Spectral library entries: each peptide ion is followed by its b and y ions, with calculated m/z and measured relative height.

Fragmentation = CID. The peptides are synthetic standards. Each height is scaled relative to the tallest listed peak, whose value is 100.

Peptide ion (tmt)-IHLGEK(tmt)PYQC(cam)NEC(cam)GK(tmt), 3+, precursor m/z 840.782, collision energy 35
297.168 2 <y3++>, 325.713 4 <b4++>, 343.254 22 <b1>, 361.689 3 <y4++>, 376.276 14 <y1>,
390.234 3 <b5++>, 433.297 10 <y2>, 480.313 21 <b2>, 498.726 2 <y6++>, 562.755 5 <y7++>,
568.863 21 <b6++>, 593.397 38 <b3>, 617.390 3 <b7++>, 644.287 1 <y8++>, 650.419 9 <b4>,
692.813 8 <y9++>, 698.921 13 <b8++>, 722.370 26 <y4>, 762.951 28 <b9++>, 779.461 26 <b5>,
871.442 42 <y10++>, 899.987 17 <b11++>, 935.963 6 <y11++>, 964.474 98 <y12++>, 996.444 20 <y6>,
1021.016 48 <y13++>, 1044.524 8 <b13++>, 1073.035 1 <b14++>, 1089.545 100 <y14++>, 1124.503 9 <y7>,
1136.719 8 <b6>, 1233.772 3 <b7>, 1287.566 4 <y8>, 1384.619 23 <y9>, 1396.835 1 <b8>,
1524.894 11 <b9>, 1927.941 2 <y12>

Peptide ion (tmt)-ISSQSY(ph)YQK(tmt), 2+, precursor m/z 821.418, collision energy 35
343.254 68 <b1>, 376.276 100 <y1>, 430.286 42 <b2>, 499.233 9 <y5++>, 504.334 25 <y2>,
517.318 22 <b3>, 563.263 2 <y6++>, 645.377 44 <b4>, 650.295 3 <y8++>, 667.398 41 <y3>,
732.409 20 <b5>, 910.427 21 <y4>, 975.439 9 <b6>, 997.459 75 <y5>, 1138.502 16 <b7>,
1212.550 43 <y7>, 1266.561 68 <b8>, 1299.582 95 <y8>

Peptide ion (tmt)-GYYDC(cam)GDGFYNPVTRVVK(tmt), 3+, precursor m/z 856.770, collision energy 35
287.192 1 <b1>, 376.276 7 <y1>, 450.255 2 <b2>, 475.344 3 <y2>, 514.345 3 <y7++>,
571.366 3 <y8++>, 574.413 3 <y3>, 613.318 2 <b3>, 652.898 2 <y9++>, 726.432 2 <y10++>,
728.345 21 <b4>, 730.514 2 <y4>, 754.943 100 <y11++>, 812.456 8 <y12++>, 831.561 3 <y5>,
840.967 7 <y13++>, 888.376 4 <b5>, 920.982 16 <y14++>, 930.630 1 <y6>, 945.397 2 <b6>,
978.496 4 <y15++>, 997.949 2 <b15++>, 1027.682 4 <y7>, 1047.483 3 <b16++>, 1060.424 40 <b7>,
1097.017 5 <b17++>, 1117.446 3 <b8>, 1141.725 5 <y8>, 1264.514 3 <b9>, 1427.578 2 <b10>,
1508.879 1 <y11>, 1541.620 2 <b11>

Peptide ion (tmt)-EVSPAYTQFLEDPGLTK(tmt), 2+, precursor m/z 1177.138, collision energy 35
359.213 2 <b1>, 376.276 3 <y1>, 458.281 4 <b2>, 477.323 4 <y2>, 545.313 7 <b3>,
590.407 2 <y3>, 647.429 2 <y4>, 713.403 5 <b5>, 744.482 100 <y5>, 859.509 6 <y6>,
876.466 8 <b6>, 977.514 4 <b7>, 988.551 4 <y7>, 1101.635 4 <y8>, 1105.573 6 <b8>,
1248.704 5 <y9>, 1252.641 7 <b9>, 1365.725 6 <b10>, 1376.762 2 <y10>, 1477.810 5 <y11>,
1494.768 7 <b11>, 1609.795 58 <b12>, 1640.873 2 <y12>, 1808.963 5 <y14>, 1876.953 1 <b15>,
1895.995 3 <y15>

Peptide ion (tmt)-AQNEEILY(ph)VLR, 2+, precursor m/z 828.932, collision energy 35
288.203 2 <y2>, 301.207 4 <b1>, 387.271 3 <y3>, 428.738 1 <y6++>, 429.266 5 <b2>,
543.309 8 <b3>, 630.301 8 <y4>, 672.351 16 <b4>, 678.832 1 <y10++>, 743.385 100 <y5>,
801.394 30 <b5>, 856.469 15 <y6>, 914.478 22 <b6>, 985.512 6 <y7>, 1027.562 13 <b7>,
1114.554 3 <y8>, 1228.597 7 <y9>, 1270.592 9 <b8>, 1369.660 8 <b9>, 1482.744 15 <b10>

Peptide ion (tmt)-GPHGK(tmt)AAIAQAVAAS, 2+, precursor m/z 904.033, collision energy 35
521.303 2 <b3>, 539.332 8 <b7++>, 595.874 15 <b8++>, 631.393 10 <b9++>, 695.422 44 <b10++>,
730.941 82 <b11++>, 760.941 1 <y14++>, 780.475 96 <b12++>, 815.993 100 <b13++>, 851.512 50 <b14++>,
872.484 4 <y10>, 935.583 2 <b5>, 1006.620 2 <b6>, 1077.657 4 <b7>, 1190.741 6 <b8>,
1261.778 3 <b9>, 1286.763 2 <y12>

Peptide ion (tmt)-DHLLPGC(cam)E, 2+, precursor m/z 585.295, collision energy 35
308.091 4 <y2>, 365.113 1 <y3>, 462.165 87 <y4>, 482.256 3 <b2>, 511.768 9 <b7++>,
575.249 4 <y5>, 595.340 6 <b3>, 708.424 100 <b4>, 862.498 1 <b6>

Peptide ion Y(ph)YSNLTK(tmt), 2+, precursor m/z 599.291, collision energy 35
376.276 35 <y1>, 396.245 3 <y5++>, 407.100 16 <b2>, 477.323 92 <y2>, 494.132 11 <b3>,
590.407 100 <y3>, 608.175 3 <b4>, 704.450 20 <y4>, 721.259 66 <b5>, 791.482 31 <y5>,
822.307 13 <b6>

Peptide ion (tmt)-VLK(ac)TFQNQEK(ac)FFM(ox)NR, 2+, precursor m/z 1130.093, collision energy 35
329.239 29 <b1>, 436.197 9 <y3>, 442.323 24 <b2>, 515.245 7 <y7++>, 583.266 13 <y4>,
612.428 100 <b3>, 615.856 17 <b8++>, 713.476 64 <b4>, 730.334 43 <y5>, 765.430 1 <b10++>,
838.964 8 <b11++>, 860.544 18 <b5>, 900.440 21 <y6>, 912.498 3 <b12++>, 988.603 62 <b6>,
1029.482 29 <y7>, 1043.037 3 <b14++>, 1102.646 27 <b7>, 1157.541 5 <y8>, 1230.704 22 <b8>,
1271.584 15 <y9>, 1359.747 24 <b9>, 1399.642 8 <y10>, 1529.853 31 <b10>, 1546.711 13 <y11>,
1647.758 27 <y12>, 1676.921 37 <b11>, 1817.864 5 <y13>, 1823.989 8 <b12>, 1930.948 3 <y14>,
1971.025 1 <b13>

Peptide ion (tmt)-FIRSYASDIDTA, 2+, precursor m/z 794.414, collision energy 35
377.239 1 <b1>, 527.798 2 <b7++>, 549.757 3 <y10++>, 585.311 62 <b8++>, 641.853 6 <b9++>,
699.367 100 <b10++>, 749.891 14 <b11++>, 896.519 1 <b5>, 967.556 1 <b6>, 1054.588 1 <b7>,
1169.615 3 <b8>, 1282.699 2 <b9>, 1397.726 2 <b10>

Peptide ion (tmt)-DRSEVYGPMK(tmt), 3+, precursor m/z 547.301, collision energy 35
251.153 1 <b2++>, 254.162 2 <y2++>, 294.669 3 <b3++>, 302.688 10 <y3++>, 331.199 4 <y4++>,
345.197 9 <b1>, 359.190 11 <b4++>, 376.276 23 <y1>, 408.724 4 <b5++>, 412.731 1 <y5++>,
462.265 2 <y6++>, 490.256 17 <b6++>, 501.298 3 <b2>, 507.316 10 <y2>, 518.767 16 <b7++>,
526.786 100 <y7++>, 567.293 3 <b8++>, 588.330 2 <b3>, 604.369 14 <y3>, 632.813 8 <b9++>,
648.353 8 <y9++>, 661.390 17 <y4>, 717.373 4 <b4>, 816.441 3 <b5>, 824.454 6 <y5>,
923.522 3 <y6>, 979.505 3 <b6>, 1036.526 2 <b7>

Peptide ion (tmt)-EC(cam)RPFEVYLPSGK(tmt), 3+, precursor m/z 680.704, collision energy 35
309.195 12 <y4++>, 338.176 2 <b3++>, 359.213 4 <b1>, 365.737 2 <y5++>, 376.276 5 <y1>,
433.297 9 <y2>, 460.237 3 <b5++>, 519.243 2 <b2>, 520.329 14 <y3>, 524.758 21 <b6++>,
574.292 20 <b7++>, 617.382 95 <y4>, 634.858 1 <y9++>, 655.824 49 <b8++>, 712.366 100 <b9++>,
730.466 9 <y5>, 761.435 5 <y11++>, 804.408 4 <b11++>, 832.919 2 <b12++>, 841.450 13 <y12++>,
893.529 6 <y6>, 992.598 4 <y7>, 1048.508 1 <b6>, 1147.577 3 <b7>, 1310.640 5 <b8>,
1365.762 1 <y10>, 1423.724 8 <b9>

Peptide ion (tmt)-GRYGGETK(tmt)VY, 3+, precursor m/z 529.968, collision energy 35
182.081 4 <y1>, 222.150 6 <b2++>, 281.150 7 <y2>, 287.192 2 <b1>, 303.682 3 <b3++>,
332.192 2 <b4++>, 360.703 6 <b5++>, 370.231 6 <y4++>, 425.224 48 <b6++>, 434.753 7 <y5++>,
443.293 1 <b2>, 463.263 1 <y6++>, 475.748 100 <b7++>, 638.407 14 <y3>, 651.356 2 <y9++>,
654.377 10 <b8++>, 663.378 1 <b4>, 703.911 17 <b9++>, 720.399 1 <b5>, 739.455 23 <y4>,
849.442 3 <b6>, 868.498 2 <y5>, 925.519 2 <y6>, 950.489 2 <b7>, 982.541 2 <y7>,
1145.604 3 <y8>